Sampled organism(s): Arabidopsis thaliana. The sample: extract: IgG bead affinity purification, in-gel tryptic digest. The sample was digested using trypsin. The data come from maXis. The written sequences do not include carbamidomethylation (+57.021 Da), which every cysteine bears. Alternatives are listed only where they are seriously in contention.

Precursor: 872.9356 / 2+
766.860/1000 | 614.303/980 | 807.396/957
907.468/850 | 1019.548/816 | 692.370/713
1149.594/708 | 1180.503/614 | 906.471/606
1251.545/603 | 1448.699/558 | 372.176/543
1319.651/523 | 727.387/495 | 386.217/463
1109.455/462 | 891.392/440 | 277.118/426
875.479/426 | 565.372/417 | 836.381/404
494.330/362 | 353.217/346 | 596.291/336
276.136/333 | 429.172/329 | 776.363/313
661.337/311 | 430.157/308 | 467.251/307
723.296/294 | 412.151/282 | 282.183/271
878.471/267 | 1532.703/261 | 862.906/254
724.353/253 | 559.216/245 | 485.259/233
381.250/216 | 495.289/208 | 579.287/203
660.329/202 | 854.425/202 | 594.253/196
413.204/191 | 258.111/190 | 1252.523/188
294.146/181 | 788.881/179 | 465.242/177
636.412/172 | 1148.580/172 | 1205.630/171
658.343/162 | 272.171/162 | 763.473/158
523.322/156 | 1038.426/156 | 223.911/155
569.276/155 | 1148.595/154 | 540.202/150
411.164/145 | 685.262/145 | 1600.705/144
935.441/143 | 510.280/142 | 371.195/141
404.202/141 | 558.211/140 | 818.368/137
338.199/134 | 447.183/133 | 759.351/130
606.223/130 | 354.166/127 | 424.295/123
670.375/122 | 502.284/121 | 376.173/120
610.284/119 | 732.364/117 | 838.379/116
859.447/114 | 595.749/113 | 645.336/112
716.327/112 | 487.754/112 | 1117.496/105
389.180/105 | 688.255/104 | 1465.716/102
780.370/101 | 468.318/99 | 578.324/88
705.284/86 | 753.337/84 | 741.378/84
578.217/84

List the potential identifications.
1) VLPALAAAM[Oxidation]DDFQNPR (firm)

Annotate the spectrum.
766.860 → y(14)++
1180.503 → y(10)+
1251.545 → y(11)+
386.217 → y(3)+
1109.455 → y(9)+
891.392 → y(7)+
565.372 → b(6)+
494.330 → b(5)+
353.217 → PALA internal
776.363 → y(6)+
661.337 → y(5)+
1532.703 → y(14)+
381.250 → b(4)+
495.289 → PALAAA internal
636.412 → b(7)+
272.171 → y(2)+
1038.426 → y(8)+
759.351 → y(6)-NH3+